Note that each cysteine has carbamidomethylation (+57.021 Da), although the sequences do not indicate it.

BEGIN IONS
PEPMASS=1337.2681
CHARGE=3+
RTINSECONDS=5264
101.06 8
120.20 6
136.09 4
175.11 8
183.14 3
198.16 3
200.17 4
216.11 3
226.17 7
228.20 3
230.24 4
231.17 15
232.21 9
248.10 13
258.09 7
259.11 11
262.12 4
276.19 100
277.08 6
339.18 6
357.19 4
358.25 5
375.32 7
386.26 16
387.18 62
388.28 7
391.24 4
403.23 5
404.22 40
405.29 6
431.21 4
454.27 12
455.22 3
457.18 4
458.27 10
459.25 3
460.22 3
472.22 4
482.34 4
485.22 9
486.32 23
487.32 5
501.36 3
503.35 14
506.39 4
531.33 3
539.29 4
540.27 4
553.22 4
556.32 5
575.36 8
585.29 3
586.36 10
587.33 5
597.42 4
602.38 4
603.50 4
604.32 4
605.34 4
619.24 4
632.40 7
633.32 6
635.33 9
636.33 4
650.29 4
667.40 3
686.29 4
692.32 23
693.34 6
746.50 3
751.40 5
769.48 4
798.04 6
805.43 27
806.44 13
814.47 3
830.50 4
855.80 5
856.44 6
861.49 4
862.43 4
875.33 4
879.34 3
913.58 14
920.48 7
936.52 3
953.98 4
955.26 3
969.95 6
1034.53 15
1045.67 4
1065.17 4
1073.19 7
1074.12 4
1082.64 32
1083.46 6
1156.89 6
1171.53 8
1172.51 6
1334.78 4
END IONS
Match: QFQVFNDQNTSSYSAEPQLDVNYYHNDLGPFDTR
Estimated confidence: 99%
Elemental formula: C177H249N47O61 | Calculated mass: 4008.7827 Da | Mass error: -0.1 ppm | Explained intensity: 60% | Measured neutral mass: 4008.782 Da | Order not shown by the fragments: Q1-Q3, N6-D7, Q8-E16, P17-L19, D20-Y24, P30-F31, D32-T33
Fragment ions: 101.06 (a1), 136.09 (Y immonium), 175.11 (y1), 248.10 (a2), 259.11 (b2-NH3 or y2-NH3), 276.19 (y2 or b2), 386.26 (b3-H2O), 387.18 (b3-NH3), 388.28 (b3-NH3 iso1), 391.24 (y3), 404.22 (b3), 405.29 (b3 iso1), 485.22 (b4-H2O), 486.32 (b4-NH3), 487.32 (b4-NH3 iso1), 503.35 (b4), 586.36 (y10++), 635.33 (y5), 636.33 (y5 iso1), 650.29 (b5), 692.32 (y6), 693.34 (y6 iso1), 805.43 (y7), 806.44 (y7 iso1), 879.34 (b7), 913.58 (y15++), 920.48 (y8), 1034.53 (y9), 1082.64 (y18++), 1171.53 (y10), 1172.51 (y10 iso1)

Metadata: Sample from Salmonella phage SPN3US. Recorded for this sample: material: cells; medium: M9CA medium with glucose. Peptides were generated by digestion with trypsin. MS/MS acquired on Orbitrap Fusion Lumos. Fragment m/z values are accurate only to about 0.5.